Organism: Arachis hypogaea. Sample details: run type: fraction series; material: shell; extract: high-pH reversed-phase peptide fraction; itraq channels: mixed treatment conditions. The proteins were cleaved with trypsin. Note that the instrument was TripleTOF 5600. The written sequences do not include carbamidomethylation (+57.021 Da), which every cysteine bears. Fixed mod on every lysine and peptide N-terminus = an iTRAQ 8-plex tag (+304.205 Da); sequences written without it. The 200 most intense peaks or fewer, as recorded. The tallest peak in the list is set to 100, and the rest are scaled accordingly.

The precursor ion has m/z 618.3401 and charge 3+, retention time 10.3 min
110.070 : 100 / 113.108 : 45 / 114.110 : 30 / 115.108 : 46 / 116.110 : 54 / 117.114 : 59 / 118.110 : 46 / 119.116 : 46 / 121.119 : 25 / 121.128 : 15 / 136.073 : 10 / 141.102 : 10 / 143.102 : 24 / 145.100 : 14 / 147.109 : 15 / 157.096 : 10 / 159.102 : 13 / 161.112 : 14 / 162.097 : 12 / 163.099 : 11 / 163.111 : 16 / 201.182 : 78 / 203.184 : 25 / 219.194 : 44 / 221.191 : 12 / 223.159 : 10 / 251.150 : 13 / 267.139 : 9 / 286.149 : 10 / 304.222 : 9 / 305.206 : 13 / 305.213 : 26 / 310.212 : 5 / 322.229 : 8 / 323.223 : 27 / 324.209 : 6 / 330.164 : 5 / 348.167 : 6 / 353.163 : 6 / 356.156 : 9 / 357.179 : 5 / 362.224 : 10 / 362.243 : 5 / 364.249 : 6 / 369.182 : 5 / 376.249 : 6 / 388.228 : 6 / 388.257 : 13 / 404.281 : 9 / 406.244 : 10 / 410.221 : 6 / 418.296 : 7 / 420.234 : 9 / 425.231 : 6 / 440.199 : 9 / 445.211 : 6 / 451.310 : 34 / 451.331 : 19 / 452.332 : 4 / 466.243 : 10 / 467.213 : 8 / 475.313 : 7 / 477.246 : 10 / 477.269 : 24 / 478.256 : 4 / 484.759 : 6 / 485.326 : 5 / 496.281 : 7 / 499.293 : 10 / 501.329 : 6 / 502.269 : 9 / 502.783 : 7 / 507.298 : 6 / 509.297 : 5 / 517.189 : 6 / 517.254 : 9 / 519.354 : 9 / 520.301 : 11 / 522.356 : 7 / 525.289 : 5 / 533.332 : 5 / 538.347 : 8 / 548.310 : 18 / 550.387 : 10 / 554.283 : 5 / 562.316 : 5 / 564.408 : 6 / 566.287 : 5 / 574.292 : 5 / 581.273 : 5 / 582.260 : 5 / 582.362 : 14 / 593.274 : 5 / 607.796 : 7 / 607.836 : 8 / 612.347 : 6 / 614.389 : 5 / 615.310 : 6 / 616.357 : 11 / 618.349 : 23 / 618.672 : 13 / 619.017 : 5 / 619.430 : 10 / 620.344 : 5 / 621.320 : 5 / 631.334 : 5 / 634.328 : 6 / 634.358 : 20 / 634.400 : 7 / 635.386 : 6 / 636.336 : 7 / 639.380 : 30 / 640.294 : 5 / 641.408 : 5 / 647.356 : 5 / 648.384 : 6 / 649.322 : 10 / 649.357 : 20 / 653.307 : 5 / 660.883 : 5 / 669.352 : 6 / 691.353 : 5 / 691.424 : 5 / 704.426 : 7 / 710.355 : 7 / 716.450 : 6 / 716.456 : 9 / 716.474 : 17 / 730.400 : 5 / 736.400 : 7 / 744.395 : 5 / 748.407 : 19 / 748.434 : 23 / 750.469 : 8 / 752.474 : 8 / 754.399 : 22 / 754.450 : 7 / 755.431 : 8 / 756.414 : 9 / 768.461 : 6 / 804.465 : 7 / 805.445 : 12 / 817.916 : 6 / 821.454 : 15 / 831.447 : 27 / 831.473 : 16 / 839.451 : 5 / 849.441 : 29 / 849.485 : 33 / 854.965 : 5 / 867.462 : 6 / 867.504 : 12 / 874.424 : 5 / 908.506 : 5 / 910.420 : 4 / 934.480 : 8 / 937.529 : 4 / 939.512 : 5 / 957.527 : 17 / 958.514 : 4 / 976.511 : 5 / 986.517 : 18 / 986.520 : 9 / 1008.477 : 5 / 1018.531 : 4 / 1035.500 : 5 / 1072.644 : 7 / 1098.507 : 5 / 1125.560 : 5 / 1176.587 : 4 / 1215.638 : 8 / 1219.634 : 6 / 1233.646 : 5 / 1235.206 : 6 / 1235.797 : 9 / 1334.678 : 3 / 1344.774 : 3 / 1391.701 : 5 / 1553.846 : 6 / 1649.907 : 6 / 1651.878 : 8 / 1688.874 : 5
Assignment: TIDGGTHIDGMK
Probability: 98%
PTMs: only the fixed ones
Calculated mass: 1851.9974 Da
Precursor error: +0.6 ppm
Intensity explained: 34%
Backbone bonds with an ion: 9 of 11
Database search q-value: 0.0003
Observed mass: 1851.998 Da
Labelled peaks: 110.070 (imm(H)) | 113.108 (tag reporter) | 114.110 (tag reporter) | 115.108 (tag reporter) | 116.110 (tag reporter) | 117.114 (tag reporter) | 118.110 (tag reporter) | 119.116 (tag reporter) | 121.119 (tag reporter) | 305.213 (cleaved tag) | 451.310 (y1) | 484.759 (b7-H2O^2) | 501.329 (b2-H2O) | 502.783 (y6^2) | 519.354 (b2) | 582.362 (y2) | 612.347 (p-H2O^3) | 616.357 (b3-H2O) | 636.336 (b10^2) | 639.380 (y3) | 730.400 (b5-H2O) | 736.400 (y4-H2O) | 748.407 (b5) | 754.399 (y4) | 831.447 (b6-H2O) | 849.485 (y5-H2O) | 867.504 (y5) | 986.520 (b7) | 1219.634 (y9) | 1334.678 (y10)